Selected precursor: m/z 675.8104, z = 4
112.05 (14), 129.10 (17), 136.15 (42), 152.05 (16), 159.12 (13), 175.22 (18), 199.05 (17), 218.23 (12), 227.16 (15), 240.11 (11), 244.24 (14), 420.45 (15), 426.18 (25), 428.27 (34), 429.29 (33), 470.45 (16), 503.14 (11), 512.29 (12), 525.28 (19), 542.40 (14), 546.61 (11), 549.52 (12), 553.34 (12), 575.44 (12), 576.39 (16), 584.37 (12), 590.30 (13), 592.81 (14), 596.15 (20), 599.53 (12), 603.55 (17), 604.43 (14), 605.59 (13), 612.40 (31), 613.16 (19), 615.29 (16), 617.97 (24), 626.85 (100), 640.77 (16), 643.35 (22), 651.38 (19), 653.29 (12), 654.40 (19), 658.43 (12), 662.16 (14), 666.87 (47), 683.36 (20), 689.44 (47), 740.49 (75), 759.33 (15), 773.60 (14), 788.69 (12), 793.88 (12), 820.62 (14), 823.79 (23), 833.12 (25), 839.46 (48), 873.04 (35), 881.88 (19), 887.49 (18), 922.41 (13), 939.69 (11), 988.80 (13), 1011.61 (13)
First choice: SRS(+79.97)PLDKDT(+79.97)YPPSASVVGASVGGHR
Probability: 55%
Alternative assignments: S(+79.97)RS(+79.97)PLDKDTYPPSASVVGASVGGHR (prob. 25%); SRS(+79.97)PLDKDTY(+79.97)PPSASVVGASVGGHR (prob. 15%)
Localization is not certain.
Taxon: Homo sapiens
Neutral mass: 2699.212 Da
What each peak is (best match): y_1 at 175.22, y_4 at 426.18, y_5 at 525.28, y_6 at 612.40, y_7 at 683.36, y_8 at 740.49, y_9 at 839.46, y_9++ at 420.45, y_13++ at 592.81, y_15++ at 689.44, b_2 at 244.24, b_15++ at 881.88, b_2-NH3 at 227.16, b_13-H2O++ at 793.88, b_15-H3PO4++ at 833.12, b_15-H2O++ at 873.04, b_16-H2O++ at 922.41, y_14++ or b_18-H3PO4+++ at 640.77, b_12++ or b_21+++ at 759.33, precursor-H3PO4++++ at 651.38, Imm-Y at 136.15

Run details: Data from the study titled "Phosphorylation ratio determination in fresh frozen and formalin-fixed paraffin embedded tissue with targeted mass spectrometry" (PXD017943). This sample is of Homo sapiens origin. The study tests whether targeted parallel reaction monitoring (PRM) can determine phosphorylation ratios of selected phosphosites (AHNAK, CAMK2D, EIF4B, EGFR) in formalin-fixed paraffin-embedded (FFPE) tissue as well as in fresh frozen (FF) tissue. Normal brain and glioblastoma tissues were processed in parallel as FF and FFPE, with stable isotope labelled peptide spikes and repeated processing and injections to assess reproducibility. Acquisition instrument: Orbitrap Fusion Lumos. MS2 resolution: low (0.5 m/z tolerance).